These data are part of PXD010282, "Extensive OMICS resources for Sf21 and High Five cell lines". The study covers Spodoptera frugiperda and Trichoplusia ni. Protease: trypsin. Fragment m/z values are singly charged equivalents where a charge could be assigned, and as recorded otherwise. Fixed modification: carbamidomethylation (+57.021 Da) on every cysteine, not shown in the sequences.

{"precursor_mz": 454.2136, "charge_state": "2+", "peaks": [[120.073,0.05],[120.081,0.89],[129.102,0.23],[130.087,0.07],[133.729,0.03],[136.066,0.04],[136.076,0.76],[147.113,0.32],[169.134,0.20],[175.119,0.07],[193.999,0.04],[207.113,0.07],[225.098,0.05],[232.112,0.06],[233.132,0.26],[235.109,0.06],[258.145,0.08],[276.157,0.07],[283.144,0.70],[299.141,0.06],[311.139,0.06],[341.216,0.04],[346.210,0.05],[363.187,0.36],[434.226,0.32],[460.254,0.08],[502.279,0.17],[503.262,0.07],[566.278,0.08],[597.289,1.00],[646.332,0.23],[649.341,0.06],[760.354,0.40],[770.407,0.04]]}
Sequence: FYYASEK, confident
Modifications: none
Monoisotopic mass: 906.4123 Da
Precursor mass error: +0.3 ppm
Intensity explained: 76%
Bond coverage: 6 of 6
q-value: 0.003
Precursor neutral mass: 906.413 Da
Residues whose order the peaks leave open: none
Ion assignments: 120.081: imm(F) | 129.102: y1-H2O+ | 130.087: y1-NH3+ | 136.076: imm(Y) | 147.113: y1+ | 207.113: internal YA-CO | 235.109: internal YA | 258.145: y2-H2O+ | 276.157: y2+ | 283.144: a2+ | 311.139: b2+ | 363.187: y3+ | 434.226: y4+ | 597.289: y5+ | 760.354: y6+